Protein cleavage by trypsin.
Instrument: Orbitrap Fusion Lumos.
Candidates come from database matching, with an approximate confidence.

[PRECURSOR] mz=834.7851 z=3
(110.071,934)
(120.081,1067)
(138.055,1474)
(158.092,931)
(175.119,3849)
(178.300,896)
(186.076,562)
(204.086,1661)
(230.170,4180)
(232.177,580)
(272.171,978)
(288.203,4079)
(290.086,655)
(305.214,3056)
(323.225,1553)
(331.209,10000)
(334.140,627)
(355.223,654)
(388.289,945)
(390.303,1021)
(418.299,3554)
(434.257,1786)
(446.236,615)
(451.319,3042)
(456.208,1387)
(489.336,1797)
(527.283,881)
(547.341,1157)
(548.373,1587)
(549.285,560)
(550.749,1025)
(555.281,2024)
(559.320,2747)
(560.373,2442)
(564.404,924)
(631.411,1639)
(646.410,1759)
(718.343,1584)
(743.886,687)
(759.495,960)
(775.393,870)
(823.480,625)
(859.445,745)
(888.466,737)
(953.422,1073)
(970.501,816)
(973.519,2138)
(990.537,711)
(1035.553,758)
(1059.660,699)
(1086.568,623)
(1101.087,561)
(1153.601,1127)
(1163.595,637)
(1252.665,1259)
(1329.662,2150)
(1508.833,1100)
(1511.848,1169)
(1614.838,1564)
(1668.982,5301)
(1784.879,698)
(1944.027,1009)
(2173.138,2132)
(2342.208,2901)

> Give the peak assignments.
y1+ +R at 175.119; y3+ +GV at 331.209; y4+ +N[Deamidated] at 446.236; y5+ +L at 559.320; y7+ +TD at 775.393; y12+ at 1329.662; b1+ +[TMTpro]-E at 434.257; b2+ +I at 547.341; b3+ +V at 646.410; b4+ +I at 759.495; b14+ at 1944.027; b16++ +LN[Deamidated] at 1086.568; y1-NH3+ at 158.092; PSQEL internal at 555.281; cleaved tag at 305.214

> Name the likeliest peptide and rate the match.
[TMTpro]-EIVIEERPSQELTDLN[Deamidated]GVR (prob. 99%)

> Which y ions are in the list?
y1, y3, y4, y5, y7 and y12.

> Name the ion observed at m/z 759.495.
Assignment for m/z 759.495: b4+, i.e. the first 4 residues (EIVI), charge 1+.

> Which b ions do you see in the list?
b1, b2, b3, b4, b14 and b16.

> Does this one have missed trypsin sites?
Zero.